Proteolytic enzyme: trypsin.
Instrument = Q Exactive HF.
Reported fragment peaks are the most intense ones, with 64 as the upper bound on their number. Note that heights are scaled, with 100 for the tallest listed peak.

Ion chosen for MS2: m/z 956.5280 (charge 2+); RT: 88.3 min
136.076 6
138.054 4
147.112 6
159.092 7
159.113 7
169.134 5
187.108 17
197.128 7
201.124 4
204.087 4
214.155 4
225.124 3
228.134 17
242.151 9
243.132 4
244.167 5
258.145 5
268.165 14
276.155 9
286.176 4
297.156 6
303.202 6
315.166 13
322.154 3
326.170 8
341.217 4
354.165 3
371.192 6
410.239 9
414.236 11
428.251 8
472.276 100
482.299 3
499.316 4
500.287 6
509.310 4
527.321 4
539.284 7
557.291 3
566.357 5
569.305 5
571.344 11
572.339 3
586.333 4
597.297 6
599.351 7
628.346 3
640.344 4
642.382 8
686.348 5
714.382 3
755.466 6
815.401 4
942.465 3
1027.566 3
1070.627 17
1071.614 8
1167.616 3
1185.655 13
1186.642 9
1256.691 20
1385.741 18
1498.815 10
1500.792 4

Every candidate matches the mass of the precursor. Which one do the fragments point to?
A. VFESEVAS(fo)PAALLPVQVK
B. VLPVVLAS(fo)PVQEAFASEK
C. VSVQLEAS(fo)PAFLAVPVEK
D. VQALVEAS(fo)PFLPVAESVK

Chosen: C (VSVQLEAS(fo)PAFLAVPVEK). Matched b and y ions stand at 1 for A, 2 for B, 15 for C and 3 for D.

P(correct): 90%
Fragment ions: 147.112 y1, 276.155 y2, 472.276 y4, 571.344 y5, 642.382 y6, 755.466 y7, 1070.627 y10, 1185.655 y11, 1256.691 y12, 1385.741 y13, 1498.815 y14, 187.108 b2, 286.176 b3, 414.236 b4, 527.321 b5, 258.145 y2-H2O, 268.165 b3-H2O, 509.310 b5-H2O, 159.113 a2, 169.134 internal VP-CO, 197.128 internal VP, 214.155 internal QL-CO, 225.124 internal LE-H2O, 228.134 internal VQ, 242.151 internal QL, 243.132 internal LE, 297.156 internal SVQ-H2O, 315.166 internal SVQ, 326.170 internal PVE, 341.217 internal VQL, 371.192 internal QLE, 428.251 internal SVQL, 500.287 internal PAFLA, 599.351 internal PAFLAV